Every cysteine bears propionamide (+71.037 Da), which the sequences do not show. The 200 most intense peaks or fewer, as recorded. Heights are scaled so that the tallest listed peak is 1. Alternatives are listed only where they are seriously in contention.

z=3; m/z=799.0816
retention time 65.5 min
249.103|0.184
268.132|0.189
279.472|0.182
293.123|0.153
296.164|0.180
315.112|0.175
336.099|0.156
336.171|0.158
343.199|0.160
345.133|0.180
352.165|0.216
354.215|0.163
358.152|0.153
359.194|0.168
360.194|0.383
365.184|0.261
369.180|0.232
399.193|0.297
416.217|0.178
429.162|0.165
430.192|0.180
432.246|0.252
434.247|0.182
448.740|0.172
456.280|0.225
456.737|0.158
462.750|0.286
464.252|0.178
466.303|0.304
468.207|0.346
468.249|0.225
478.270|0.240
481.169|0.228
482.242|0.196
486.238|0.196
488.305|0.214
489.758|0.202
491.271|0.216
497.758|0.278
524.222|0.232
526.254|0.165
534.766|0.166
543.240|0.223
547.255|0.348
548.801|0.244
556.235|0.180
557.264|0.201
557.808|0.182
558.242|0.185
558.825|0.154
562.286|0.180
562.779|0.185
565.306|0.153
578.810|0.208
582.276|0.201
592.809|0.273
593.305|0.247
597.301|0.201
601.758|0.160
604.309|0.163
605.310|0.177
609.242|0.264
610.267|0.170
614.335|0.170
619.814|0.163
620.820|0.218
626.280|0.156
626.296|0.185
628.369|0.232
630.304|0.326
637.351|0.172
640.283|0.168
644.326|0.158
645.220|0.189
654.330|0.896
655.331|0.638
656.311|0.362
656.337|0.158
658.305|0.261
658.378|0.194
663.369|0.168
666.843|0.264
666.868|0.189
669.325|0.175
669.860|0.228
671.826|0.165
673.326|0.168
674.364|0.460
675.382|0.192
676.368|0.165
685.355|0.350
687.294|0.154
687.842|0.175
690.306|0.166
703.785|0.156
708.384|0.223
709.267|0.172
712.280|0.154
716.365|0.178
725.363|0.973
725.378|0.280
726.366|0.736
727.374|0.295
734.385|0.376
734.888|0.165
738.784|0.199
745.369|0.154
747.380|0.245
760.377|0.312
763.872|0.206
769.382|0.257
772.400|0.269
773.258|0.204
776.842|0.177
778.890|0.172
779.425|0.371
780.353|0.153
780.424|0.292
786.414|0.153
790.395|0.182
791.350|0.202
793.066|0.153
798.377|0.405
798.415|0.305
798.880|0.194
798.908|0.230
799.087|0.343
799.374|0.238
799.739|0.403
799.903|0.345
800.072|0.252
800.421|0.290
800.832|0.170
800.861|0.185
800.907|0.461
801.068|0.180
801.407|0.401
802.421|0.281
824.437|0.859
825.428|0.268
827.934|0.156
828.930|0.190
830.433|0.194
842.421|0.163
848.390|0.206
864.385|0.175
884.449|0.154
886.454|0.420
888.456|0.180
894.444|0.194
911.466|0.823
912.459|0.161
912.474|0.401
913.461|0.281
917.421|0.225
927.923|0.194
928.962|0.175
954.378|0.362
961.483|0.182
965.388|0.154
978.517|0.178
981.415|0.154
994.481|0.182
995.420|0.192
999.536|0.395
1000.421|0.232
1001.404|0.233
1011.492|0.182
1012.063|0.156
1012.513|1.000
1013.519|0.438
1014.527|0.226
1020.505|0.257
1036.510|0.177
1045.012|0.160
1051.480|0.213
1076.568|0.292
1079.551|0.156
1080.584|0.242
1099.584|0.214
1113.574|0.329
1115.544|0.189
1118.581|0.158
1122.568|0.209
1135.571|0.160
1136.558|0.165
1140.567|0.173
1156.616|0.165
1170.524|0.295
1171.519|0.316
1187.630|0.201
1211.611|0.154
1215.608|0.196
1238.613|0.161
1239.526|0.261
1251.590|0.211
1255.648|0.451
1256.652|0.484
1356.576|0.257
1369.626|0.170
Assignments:
| m/z | ion |
|---|---|
| 343.199 | b3 |
| 359.194 | int. TSVA |
| 416.217 | int. QTSV |
| 434.247 | y3 |
| 456.280 | b4 |
| 491.271 | y4 |
| 497.758 | y9-H2O^2 |
| 562.286 | y10-NH3^2 |
| 592.809 | b11^2 |
| 597.301 | y11-H2O^2 |
| 619.814 | b12-NH3^2 |
| 628.369 | b6 |
| 654.330 | y5 |
| 655.331 | y5 iso1 |
| 656.337 | y5 iso2 |
| 725.363 | y6 |
| 726.366 | y6 iso1 |
| 727.374 | y6 iso2 |
| 734.385 | b14-NH3^2 |
| 734.888 | b14-NH3^2 iso1 |
| 786.414 | b15^2 |
| 793.066 | prec-H2O^3 |
| 824.437 | y7 |
| 884.449 | y16^2 |
| 886.454 | b8 |
| 894.444 | y8-NH3 |
| 911.466 | y8 |
| 912.474 | y8 iso1 |
| 961.483 | y18-H2O^2 |
| 999.536 | b9 |
| 1012.513 | y9 |
| 1013.519 | y9 iso1 |
| 1014.527 | y9 iso2 |
| 1076.568 | y20^2 |
| 1113.574 | b10 |
| 1122.568 | y10-H2O |
| 1140.567 | y10 |
| 1211.611 | y11 |
| 1238.613 | b12-NH3 |
| 1255.648 | b12 |
| 1256.652 | b12 iso1 |
Top candidate: DKVLTAEELNAAQTSVAYGCIK (0.99)
Modifications: only the fixed ones; Elemental formula: C103H171N27O36S; Explained intensity: 29%; Bond coverage: 16 of 21; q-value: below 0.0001; Protein's organism: Homo sapiens; Precursor neutral mass: 2394.223 Da

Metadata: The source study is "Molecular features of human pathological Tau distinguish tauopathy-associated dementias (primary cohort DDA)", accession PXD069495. Species sampled: Homo sapiens. Sample details: material: cerebral cortex; clinical group: Alzheimer disease; extract: sarkosyl-insoluble fraction. Digestion: trypsin. Recorded on timsTOF Pro.